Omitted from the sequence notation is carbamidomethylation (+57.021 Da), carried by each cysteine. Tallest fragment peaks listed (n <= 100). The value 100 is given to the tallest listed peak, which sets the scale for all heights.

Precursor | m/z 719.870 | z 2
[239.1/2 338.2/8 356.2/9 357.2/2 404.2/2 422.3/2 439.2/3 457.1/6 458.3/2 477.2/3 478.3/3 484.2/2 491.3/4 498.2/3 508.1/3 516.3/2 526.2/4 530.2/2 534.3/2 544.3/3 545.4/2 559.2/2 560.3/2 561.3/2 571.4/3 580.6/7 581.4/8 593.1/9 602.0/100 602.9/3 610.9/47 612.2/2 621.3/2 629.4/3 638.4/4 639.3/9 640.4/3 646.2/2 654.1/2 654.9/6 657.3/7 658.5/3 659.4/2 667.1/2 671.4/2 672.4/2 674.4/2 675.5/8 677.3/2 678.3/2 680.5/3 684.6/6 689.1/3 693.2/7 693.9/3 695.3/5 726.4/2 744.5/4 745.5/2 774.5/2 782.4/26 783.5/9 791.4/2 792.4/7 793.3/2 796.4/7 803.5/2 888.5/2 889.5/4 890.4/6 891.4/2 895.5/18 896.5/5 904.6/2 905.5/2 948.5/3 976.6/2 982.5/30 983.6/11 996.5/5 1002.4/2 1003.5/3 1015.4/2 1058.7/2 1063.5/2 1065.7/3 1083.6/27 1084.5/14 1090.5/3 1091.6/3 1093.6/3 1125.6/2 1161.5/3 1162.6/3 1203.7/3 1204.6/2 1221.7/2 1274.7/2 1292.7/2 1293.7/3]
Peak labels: {"y4": 404.2, "y5": 491.3, "y6": 638.4, "y7": 695.3, "y8": 782.4, "y9": 895.5, "y10": 982.5, "y11": 1083.6, "y12^2": 610.9, "b3": 356.2, "b5": 544.3, "b6": 657.3, "b7": 744.5, "b9": 948.5, "b13": 1292.7, "y7-H2O": 677.3, "y12-H2O^2": 602.0, "y13-H2O^2": 675.5, "b3-H2O": 338.2, "b4-H2O": 439.2, "b5-H2O": 526.2, "b6-H2O": 639.3, "b7-H2O": 726.4, "b13-H2O": 1274.7, "a5": 516.3, "a6": 629.4, "b3 13C": 357.2, "b6-H2O 13C": 640.4, "b7 13C": 745.5, "y8 13C": 783.5, "y9 13C": 896.5, "y10 13C": 983.6, "y11 13C": 1084.5}
Match: AFHTSLSGFSSVAK, probability 99%
Modifications: none
Theoretical neutral mass: 1437.7252 Da
Explained intensity: 65%
Cleavages seen: 10 of 13
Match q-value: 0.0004
Neutral mass: 1437.725 Da

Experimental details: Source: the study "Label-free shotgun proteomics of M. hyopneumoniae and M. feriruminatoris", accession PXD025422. The study's record names Mesomycoplasma hyopneumoniae 232 and Mycoplasma feriruminatoris. The sample: strain: 232; material: cells; medium: Hayflick medium without glucose with 0.5% sodium pyruvate; time: 48 h growth. Digestion enzyme: trypsin. Fragmentation by CID; spectra measured on LTQ Orbitrap Velos. MS2 resolution: low (0.5 m/z tolerance).